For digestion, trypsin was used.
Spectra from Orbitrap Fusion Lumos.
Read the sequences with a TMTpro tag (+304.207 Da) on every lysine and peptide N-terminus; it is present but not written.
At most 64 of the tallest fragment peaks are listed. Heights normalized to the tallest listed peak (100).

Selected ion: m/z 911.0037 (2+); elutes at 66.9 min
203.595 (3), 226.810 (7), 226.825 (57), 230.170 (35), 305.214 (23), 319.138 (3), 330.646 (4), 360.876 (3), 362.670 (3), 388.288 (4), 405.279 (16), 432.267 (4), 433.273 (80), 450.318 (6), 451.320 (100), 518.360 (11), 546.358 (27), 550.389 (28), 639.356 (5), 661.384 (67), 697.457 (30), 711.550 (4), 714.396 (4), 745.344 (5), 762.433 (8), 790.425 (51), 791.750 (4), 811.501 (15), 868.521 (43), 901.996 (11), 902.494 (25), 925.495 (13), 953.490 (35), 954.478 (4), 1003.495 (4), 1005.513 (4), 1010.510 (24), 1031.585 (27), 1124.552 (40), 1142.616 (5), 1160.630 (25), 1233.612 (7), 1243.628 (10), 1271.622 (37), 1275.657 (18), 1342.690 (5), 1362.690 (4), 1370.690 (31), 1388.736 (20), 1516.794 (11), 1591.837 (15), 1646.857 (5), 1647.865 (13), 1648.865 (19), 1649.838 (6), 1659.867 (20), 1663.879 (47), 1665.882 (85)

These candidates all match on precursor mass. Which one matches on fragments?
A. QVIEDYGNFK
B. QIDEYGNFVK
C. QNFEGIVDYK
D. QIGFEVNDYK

QIDEYGNFVK, listed as B.

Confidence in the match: 0.99
Peak identities: 305.214 is tag ion, 319.138 is internal-GNF, 405.279 is a1, 433.273 is b1, 451.320 is y1, 518.360 is a2, 546.358 is b2, 550.389 is y2, 661.384 is b3, 697.457 is y3, 762.433 is a4, 790.425 is b4, 811.501 is y4, 868.521 is y5, 901.996 is prec-18^2+, 902.494 is prec-17^2+, 925.495 is a5, 953.490 is b5, 1010.510 is b6, 1031.585 is y6, 1124.552 is b7, 1142.616 is y7-18, 1160.630 is y7, 1243.628 is a8, 1271.622 is b8, 1275.657 is y8, 1342.690 is a9, 1370.690 is b9, 1388.736 is y9